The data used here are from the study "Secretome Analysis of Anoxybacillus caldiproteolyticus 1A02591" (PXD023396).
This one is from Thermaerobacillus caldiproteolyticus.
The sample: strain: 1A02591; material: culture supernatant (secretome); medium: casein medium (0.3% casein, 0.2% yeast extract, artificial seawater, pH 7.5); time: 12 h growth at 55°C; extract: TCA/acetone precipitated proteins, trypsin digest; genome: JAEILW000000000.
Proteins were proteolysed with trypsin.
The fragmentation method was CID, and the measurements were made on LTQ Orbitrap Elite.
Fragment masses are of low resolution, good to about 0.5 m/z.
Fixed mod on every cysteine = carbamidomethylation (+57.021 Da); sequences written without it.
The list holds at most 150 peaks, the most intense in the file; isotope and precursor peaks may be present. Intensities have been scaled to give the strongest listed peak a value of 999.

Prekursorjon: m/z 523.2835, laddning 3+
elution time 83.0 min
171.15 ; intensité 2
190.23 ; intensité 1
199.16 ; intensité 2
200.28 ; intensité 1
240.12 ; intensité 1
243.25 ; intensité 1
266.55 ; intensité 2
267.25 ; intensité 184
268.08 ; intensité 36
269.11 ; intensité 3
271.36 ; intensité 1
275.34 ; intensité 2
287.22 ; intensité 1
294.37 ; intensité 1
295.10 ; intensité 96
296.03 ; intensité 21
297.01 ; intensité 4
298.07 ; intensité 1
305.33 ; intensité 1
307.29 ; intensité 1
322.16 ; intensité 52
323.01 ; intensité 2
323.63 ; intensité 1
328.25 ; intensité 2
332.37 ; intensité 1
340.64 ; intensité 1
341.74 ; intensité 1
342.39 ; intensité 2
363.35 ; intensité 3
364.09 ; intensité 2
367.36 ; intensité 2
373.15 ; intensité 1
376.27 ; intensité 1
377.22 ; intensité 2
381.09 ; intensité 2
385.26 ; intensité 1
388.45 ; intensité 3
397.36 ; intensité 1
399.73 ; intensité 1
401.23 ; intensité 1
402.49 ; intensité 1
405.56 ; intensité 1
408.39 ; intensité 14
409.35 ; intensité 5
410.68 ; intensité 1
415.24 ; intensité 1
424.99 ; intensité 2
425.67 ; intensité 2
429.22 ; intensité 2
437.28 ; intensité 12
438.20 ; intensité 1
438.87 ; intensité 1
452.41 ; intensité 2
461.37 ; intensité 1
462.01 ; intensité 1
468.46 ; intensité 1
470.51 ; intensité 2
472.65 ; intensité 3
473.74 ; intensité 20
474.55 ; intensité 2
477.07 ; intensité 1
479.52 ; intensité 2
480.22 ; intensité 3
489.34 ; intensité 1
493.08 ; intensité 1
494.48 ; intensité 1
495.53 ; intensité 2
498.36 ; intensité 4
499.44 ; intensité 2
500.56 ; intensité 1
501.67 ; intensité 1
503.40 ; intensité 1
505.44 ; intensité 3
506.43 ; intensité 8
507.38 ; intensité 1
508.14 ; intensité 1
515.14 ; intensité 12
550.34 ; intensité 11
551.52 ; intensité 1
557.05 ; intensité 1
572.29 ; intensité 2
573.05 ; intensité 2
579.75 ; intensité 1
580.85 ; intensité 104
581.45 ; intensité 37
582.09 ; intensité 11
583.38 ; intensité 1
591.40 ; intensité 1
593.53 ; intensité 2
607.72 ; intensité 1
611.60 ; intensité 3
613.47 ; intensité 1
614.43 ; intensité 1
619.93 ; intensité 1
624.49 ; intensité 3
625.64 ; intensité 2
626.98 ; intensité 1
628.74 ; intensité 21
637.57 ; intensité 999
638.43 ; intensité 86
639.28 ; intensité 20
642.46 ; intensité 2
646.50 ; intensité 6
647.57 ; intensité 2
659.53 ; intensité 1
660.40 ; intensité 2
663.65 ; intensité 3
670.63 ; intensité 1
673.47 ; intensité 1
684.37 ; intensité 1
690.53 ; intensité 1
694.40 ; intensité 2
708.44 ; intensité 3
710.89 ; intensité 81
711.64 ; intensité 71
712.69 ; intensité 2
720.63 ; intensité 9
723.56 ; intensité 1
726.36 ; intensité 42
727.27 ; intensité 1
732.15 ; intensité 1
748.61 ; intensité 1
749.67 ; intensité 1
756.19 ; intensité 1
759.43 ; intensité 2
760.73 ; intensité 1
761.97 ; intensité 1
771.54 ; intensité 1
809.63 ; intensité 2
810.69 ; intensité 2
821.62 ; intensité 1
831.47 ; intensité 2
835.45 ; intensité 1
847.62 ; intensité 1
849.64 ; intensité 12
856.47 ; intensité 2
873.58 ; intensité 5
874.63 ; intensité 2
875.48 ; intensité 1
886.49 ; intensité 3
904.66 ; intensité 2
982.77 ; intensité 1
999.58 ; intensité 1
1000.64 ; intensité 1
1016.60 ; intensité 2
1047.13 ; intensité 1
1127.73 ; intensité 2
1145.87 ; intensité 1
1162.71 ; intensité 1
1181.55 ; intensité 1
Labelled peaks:
  580.85 y10++
  637.57 y11++ +I
  710.89 y12++ +F
  295.10 b2 +FF
  267.25 a2
Ranked matches: {"FFIDTANLEEIKK": "strong"}
Modifications: none; Formula: C73H114N16O22; Theoretical neutral mass: 1566.8294 Da; From protein: Probable transaldolase (tal, A0A7V9Z5J5); Location: 3-15; Taxon: Thermaerobacillus caldiproteolyticus; Residues whose order the peaks leave open: D4-K13